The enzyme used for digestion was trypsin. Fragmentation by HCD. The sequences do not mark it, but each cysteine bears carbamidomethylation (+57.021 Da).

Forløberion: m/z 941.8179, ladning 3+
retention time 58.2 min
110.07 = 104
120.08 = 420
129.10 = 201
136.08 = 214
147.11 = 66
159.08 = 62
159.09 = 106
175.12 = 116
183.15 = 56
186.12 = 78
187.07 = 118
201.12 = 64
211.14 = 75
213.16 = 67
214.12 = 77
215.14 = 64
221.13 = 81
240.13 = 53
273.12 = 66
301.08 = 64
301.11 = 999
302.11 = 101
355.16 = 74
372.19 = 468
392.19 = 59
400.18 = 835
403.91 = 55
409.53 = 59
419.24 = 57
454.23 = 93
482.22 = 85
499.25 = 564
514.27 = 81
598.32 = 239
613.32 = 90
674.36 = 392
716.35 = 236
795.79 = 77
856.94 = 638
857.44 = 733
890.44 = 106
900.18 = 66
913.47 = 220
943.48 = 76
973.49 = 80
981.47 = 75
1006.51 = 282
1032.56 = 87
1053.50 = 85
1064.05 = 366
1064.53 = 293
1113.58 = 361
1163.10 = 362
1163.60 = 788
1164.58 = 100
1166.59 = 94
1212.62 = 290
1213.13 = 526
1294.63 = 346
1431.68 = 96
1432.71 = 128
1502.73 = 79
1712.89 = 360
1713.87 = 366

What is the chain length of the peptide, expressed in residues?
Number of residues: 25.

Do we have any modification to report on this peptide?
No, none.

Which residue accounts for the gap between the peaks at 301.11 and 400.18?
Measured gap 99.07 versus residue mass 99.07: a match to valine (V).

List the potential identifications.
DANVVVVDWLPLAHQLYTDAVNNTR [0.99]

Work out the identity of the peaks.
301.11	b3
400.18	b4
1163.60	y20 2+ isotope
857.44	y15 2+ isotope
856.94	y15 2+
499.25	b5
1213.13	y21 2+ isotope
372.19	a4
674.36	y6
1064.05	y18 2+
1163.10	y20 2+
1113.58	y19 2+
1712.89	y15
1294.63	y11
1212.62	y21 2+
1006.51	y17 2+
598.32	b6
716.35	y12 2+
913.47	y16 2+
136.08	immonium Y
187.07	b2
175.12	y1
890.44	y8
159.09	immonium W
110.07	immonium H
302.11	internal-DW
1431.68	y12
1166.59	y10
1053.50	y9
482.22	b5-NH3
514.27	internal-VDWL
1502.73	y13
186.12	internal-NV-CO
214.12	internal-NV
981.47	b9-NH3
211.14	internal-LP
273.12	a3
159.08	a2
419.24	internal-PLAH
183.15	internal-LP-CO

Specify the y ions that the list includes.
y1, y6, y8, y9, y10, y11, y12, y13, y15, y16, y17, y18, y19, y20 and y21.

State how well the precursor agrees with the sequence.
Against the calculated m/z of 941.8190, the error is -1.2 ppm.